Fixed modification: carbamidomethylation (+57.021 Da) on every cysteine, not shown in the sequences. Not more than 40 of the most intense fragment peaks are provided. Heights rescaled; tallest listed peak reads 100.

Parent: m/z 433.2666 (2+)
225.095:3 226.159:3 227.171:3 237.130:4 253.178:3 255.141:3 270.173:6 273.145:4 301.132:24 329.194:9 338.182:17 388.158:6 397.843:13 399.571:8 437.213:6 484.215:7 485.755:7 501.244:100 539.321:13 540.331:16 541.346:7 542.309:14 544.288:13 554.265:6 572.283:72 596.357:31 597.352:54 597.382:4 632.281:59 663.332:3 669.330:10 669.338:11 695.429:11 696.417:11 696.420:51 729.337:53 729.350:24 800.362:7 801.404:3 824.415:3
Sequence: GIVGPLGPR (confidence 0.90)
Modifications: none
Chemical formula: C39H68N12O10
Mass error: +0.6 ppm
Share of listed intensity explained: 10%
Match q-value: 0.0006
Peaks accounted for: [(255.14, "y(2)-NH3"), (270.17, "y(5)++"), (329.19, "y(3)"), (539.32, "y(5)"), (596.36, "y(6)"), (695.43, "y(7)")]

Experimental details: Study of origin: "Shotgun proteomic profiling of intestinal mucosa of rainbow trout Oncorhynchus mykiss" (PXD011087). The sample was prepared from Oncorhynchus mykiss. Posterior intestinal mucosa scraped, pooled from 3 fish, lysed in urea/thiourea/CHAPS buffer, FASP digestion with trypsin/Lys-C, iRT peptides spiked; microflow C18 LC on TripleTOF 5600+, information-dependent acquisition (Top-40) for library, SWATH for quantification. Experimental condition: material: posterior intestinal mucosa; treatment: mock exposure (sterile tryptic soya broth); time: 3 days post exposure; extract: FASP tryptic digest. Protein cleavage by trypsin. The spectra were recorded on TripleTOF 5600.